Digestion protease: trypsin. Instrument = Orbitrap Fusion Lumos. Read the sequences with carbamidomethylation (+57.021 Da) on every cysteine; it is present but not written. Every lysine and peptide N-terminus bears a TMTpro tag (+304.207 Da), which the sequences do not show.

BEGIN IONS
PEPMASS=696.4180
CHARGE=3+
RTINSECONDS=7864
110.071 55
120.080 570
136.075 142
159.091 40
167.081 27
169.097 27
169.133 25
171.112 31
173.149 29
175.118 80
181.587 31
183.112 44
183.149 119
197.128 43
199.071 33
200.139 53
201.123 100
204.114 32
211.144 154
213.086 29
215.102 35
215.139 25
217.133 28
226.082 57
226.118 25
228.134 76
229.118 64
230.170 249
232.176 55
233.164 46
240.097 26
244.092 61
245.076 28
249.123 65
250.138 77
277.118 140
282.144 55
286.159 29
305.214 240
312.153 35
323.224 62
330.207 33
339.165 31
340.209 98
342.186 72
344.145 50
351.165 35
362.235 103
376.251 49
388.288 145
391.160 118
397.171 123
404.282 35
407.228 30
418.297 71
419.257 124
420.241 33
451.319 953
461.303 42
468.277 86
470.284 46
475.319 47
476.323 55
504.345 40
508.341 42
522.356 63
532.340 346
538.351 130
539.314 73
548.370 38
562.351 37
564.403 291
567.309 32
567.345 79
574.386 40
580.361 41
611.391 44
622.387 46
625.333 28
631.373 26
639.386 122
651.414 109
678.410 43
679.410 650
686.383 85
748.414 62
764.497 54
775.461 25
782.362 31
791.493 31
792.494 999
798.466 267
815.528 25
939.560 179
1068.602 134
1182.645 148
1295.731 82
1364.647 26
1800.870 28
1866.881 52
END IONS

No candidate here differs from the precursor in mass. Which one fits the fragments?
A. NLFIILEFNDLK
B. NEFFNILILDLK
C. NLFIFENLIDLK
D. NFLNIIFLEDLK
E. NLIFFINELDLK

NLFIFENLIDLK (C). Counting the matched b and y ions gives 7 for A, 5 for B, 10 for C, 4 for D and 7 for E.

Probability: 99%
Matched peaks: 451.319 [y1] | 564.403 [y2] | 470.284 [y9^3] | 419.257 [b1] | 532.340 [b2] | 679.410 [b3] | 792.494 [b4] | 939.560 [b5] | 1068.602 [b6] | 1182.645 [b7] | 1295.731 [b8] | 775.461 [b4-NH3] | 504.345 [a2] | 651.414 [a3] | 764.497 [a4] | 200.139 [NL-CO internal] | 201.123 [ID-CO internal] | 226.082 [EN-H2O internal] | 228.134 [NL internal] | 229.118 [ID internal] | 244.092 [EN internal] | 249.123 [FE-CO internal] | 277.118 [FE internal] | 391.160 [FEN internal] | 120.080 [imm. F] | 305.214 [tag ion]